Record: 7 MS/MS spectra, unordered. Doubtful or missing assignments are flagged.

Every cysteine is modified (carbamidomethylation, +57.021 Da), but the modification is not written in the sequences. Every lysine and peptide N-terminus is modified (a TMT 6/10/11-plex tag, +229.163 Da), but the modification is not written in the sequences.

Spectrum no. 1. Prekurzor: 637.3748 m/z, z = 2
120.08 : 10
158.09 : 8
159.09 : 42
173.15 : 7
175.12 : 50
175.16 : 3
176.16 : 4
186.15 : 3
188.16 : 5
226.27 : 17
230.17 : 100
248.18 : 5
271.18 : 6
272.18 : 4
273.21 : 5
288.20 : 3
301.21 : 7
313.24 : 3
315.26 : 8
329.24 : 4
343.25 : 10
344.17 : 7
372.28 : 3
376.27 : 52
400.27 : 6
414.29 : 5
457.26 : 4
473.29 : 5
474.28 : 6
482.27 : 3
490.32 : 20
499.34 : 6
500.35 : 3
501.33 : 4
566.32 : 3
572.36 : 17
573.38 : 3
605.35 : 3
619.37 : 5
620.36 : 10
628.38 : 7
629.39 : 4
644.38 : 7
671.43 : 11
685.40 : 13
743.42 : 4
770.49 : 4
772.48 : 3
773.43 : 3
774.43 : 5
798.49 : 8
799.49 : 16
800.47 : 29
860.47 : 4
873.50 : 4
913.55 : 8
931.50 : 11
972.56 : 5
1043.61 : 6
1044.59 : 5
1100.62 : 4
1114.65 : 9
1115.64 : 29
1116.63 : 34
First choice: LASAVELWR (confidence 0.99)
What each peak is:
intact tag	230.17
y1	175.12
imm. W	159.09
b6	800.47
b4	572.36
y8	931.50
b5	671.43
b1	343.25
a1	315.26
b7	913.55
y1-NH3	158.09
y2-NH3	344.17
precursor-H2O(2+)	628.38
y3	474.28
b2	414.29
b3	501.33
y3-NH3	457.26
y7	860.47
y6	773.43

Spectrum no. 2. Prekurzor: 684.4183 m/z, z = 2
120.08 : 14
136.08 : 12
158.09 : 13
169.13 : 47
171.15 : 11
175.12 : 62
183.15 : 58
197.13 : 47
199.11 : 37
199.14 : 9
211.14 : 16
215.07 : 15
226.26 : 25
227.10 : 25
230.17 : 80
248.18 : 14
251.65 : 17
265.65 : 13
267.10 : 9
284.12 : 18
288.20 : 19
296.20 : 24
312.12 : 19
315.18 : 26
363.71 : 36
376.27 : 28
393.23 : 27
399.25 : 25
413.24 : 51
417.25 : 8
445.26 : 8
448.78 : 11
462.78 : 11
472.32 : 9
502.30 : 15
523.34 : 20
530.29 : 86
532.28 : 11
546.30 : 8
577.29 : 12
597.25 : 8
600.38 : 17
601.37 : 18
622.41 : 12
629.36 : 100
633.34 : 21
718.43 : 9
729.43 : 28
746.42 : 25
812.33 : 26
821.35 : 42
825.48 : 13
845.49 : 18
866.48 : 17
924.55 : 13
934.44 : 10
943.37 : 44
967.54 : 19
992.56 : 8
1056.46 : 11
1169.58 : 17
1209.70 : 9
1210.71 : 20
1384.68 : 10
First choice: GSATSLVFK (confidence 0.90)
What each peak is:
intact tag	230.17
y1	376.27
b6	746.42
b5	633.34
y2	523.34
b7	845.49
imm. F	120.08
y3	622.41
a6	718.43
b8	992.56
b4	546.30
b3	445.26

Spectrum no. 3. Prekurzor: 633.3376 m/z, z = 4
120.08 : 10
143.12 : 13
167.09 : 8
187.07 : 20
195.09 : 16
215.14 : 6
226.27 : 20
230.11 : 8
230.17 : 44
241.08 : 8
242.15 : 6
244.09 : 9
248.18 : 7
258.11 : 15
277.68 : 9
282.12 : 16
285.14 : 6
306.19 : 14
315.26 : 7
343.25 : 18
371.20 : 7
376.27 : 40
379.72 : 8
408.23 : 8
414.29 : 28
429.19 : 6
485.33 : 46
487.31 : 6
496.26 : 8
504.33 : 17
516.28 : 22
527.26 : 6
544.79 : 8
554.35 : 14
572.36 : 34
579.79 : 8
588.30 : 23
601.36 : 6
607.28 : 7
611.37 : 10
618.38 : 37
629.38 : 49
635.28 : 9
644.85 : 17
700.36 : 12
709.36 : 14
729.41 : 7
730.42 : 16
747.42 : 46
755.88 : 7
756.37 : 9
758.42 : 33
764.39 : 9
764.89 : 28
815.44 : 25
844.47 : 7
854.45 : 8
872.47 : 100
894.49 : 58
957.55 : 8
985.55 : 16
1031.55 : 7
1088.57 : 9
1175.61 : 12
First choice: LAASGEGGLQELSGHFENQK (confidence 0.99)
What each peak is:
b8	872.47
y5	894.49
b5	629.38
y4	747.42
b3	485.33
intact tag	230.17
y1	376.27
y3	618.38
b4	572.36
b6	758.42
b2	414.29
y11-NH3(2+)	764.89
b7	815.44
y8(2+)	588.30
y6(2+)	516.28
int. GE	187.07
b1	343.25
y2	504.33
y9(2+)	644.85
int. SGH	282.12
b9	985.55
int. GH	195.09
int. QE	258.11
b4-H2O	554.35
y10(2+)	709.36
y8	1175.61
y10-H2O(2+)	700.36
b5-H2O	611.37
imm. F	120.08
y7	1088.57
int. EN	244.09
y11-H2O(2+)	764.39
int. GH-CO	167.09
int. AAS	230.11
y7(2+)	544.79
b8-H2O	854.45
a9	957.55
y8-NH3(2+)	579.79
a8	844.47
y4-H2O	729.41
a1	315.26
y6	1031.55
int. SGHF	429.19
int. LQ	242.15
y2-NH3	487.31
int. HF	285.14

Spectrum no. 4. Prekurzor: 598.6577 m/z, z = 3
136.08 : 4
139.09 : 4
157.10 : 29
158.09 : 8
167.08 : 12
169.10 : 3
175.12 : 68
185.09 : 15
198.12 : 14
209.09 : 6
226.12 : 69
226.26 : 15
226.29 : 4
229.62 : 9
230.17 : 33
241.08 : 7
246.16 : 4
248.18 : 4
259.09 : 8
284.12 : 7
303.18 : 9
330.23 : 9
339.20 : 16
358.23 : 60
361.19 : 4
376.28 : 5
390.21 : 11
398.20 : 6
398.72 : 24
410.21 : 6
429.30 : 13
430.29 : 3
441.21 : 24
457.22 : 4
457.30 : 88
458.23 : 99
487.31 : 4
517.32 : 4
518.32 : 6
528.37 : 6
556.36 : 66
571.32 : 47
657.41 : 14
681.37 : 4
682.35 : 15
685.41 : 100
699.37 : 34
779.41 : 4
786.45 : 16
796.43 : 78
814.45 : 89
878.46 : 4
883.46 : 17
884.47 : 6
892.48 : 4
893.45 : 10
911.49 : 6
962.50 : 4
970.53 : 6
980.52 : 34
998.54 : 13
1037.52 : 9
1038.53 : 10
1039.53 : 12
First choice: QVVEEPSPQLPADR (confidence 0.99)
What each peak is:
b4	685.41
y4	458.23
b5	814.45
b2	457.30
y7	796.43
int. PQ	226.12
y1	175.12
b3	556.36
b1	358.23
y5	571.32
y6	699.37
y9	980.52
intact tag	230.17
int. PS-CO	157.10
y7(2+)	398.72
y4-NH3	441.21
y8	883.46
a5	786.45
int. PQL	339.20
y6-NH3	682.35
int. PS	185.09
int. PQ-CO	198.12
a4	657.41
a2	429.30
b7	998.54
int. PS-H2O	167.08
y7-NH3(2+)	390.21
y4(2+)	229.62
a1	330.23
int. EE	259.09
y1-NH3	158.09
int. EE-H2O	241.08
int. PAD	284.12
int. PSPQ	410.21
a3	528.37
a7	970.53
b6	911.49
y9-H2O	962.50
y3	361.19
y7-NH3	779.41
y6-H2O	681.37
int. PA	169.10

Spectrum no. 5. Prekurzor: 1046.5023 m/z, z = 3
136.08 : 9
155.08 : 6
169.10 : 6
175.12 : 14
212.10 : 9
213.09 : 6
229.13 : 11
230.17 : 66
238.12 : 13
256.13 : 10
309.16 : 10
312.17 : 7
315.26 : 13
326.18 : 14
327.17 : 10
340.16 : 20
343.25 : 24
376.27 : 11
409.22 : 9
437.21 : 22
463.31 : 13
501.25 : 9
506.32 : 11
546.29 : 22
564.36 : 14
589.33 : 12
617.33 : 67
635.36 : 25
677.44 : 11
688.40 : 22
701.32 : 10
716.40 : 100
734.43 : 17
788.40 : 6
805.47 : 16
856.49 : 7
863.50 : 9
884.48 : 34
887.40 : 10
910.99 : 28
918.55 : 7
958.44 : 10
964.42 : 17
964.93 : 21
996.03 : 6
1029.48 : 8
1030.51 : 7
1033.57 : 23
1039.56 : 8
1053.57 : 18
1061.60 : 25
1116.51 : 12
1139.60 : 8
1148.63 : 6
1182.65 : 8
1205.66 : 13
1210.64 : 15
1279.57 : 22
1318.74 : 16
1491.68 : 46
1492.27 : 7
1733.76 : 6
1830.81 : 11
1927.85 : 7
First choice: MGQAVPAPTGAPPGGQPDYSAAWAEYYR (confidence 0.99)
What each peak is:
b5	716.40
b4	617.33
intact tag	230.17
b7	884.48
a5	688.40
y10	1279.57
b3	546.29
int. PPGGQ	437.21
int. PGGQ	340.16
b11	1210.64
y1	175.12
int. PTG-H2O	238.12
a4	589.33
y9	1116.51
y16	1830.81
int. PTG	256.13
int. PPGG	309.16
y5	701.32
y7	958.44
y6	887.40
int. APTG	327.17
y3	501.25
int. PGG	212.10
imm. Y	136.08
b10	1139.60
y8	1029.48
a11	1182.65
a7	856.49
y17	1927.85
int. PD	213.09
y15	1733.76
int. PG	155.08
int. PA	169.10

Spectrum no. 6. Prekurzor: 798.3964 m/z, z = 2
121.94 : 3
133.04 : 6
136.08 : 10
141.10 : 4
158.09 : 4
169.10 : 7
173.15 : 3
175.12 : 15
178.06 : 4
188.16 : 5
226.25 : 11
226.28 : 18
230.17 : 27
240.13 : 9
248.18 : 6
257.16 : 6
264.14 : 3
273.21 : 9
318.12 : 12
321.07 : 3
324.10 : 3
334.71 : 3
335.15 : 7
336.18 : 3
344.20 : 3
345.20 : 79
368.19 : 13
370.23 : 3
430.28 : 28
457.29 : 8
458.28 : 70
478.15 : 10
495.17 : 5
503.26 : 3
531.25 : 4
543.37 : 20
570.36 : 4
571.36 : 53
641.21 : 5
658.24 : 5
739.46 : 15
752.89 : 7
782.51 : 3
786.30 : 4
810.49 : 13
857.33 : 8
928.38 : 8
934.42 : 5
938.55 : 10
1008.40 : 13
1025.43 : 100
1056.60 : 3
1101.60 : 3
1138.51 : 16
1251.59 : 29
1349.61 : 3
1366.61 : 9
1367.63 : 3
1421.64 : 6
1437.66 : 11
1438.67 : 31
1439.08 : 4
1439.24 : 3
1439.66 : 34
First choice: DLLPAAQYCCR (confidence 0.99)
What each peak is:
y8	1025.43
b1	345.20
b2	458.28
b3	571.36
y10	1251.59
a2	430.28
intact tag	230.17
a3	543.37
y9	1138.51
b5	739.46
y1	175.12
b6	810.49
int. PAAQ	368.19
y8-NH3	1008.40
y2-NH3	318.12
b7	938.55
y3-NH3	478.15
imm. Y	136.08
int. PAA	240.13
y7	928.38
y6	857.33
int. PA	169.10
y2	335.15
imm. C(cam)	133.04
y4	658.24
y3	495.17
y4-NH3	641.21
y1-NH3	158.09
int. PAAQY	531.25
int. PA-CO	141.10
y5	786.30
int. CC	321.07
b8	1101.60
int. YC	324.10

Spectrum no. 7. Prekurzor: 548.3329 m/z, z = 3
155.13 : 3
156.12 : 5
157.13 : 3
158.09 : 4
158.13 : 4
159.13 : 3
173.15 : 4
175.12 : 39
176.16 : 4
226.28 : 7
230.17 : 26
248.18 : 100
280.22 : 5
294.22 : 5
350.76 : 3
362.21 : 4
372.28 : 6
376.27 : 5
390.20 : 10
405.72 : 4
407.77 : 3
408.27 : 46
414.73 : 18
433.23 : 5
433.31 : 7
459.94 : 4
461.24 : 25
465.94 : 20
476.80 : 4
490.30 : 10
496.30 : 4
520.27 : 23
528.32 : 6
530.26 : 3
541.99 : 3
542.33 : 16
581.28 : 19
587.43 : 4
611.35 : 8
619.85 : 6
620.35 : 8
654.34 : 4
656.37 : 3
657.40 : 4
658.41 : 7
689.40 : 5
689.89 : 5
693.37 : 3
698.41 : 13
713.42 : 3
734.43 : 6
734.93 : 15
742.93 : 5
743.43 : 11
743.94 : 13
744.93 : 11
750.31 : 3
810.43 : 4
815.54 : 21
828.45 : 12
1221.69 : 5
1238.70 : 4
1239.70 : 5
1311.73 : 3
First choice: KIDPDQTVIR (confidence 0.70)
What each peak is:
b3(2+)	408.27
y1	175.12
intact tag	230.17
y9-NH3(2+)	520.27
b3	815.54
y7(2+)	414.73
precursor-H2O(3+)	542.33
b9(2+)	734.93
y7	828.45
b7-NH3(2+)	620.35
b1(2+)	294.22
b7-NH3	1239.70
y7-H2O(2+)	405.72
y1-NH3	158.09
b7-H2O	1238.70
b1	587.43
y7-H2O	810.43
b2(2+)	350.76

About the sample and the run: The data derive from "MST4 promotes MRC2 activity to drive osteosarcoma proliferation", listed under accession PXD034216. The sample is from Homo sapiens. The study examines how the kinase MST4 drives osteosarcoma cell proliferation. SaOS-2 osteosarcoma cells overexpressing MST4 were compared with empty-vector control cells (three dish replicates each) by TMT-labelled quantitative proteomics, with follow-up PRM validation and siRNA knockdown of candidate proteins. Recorded for this sample: strain: SaOS-2; material: osteosarcoma cells; tmt mix: MST4 overexpression and empty vector control, three replicates each. The digesting enzyme was trypsin. MS/MS on Orbitrap Fusion, fragmentation by HCD.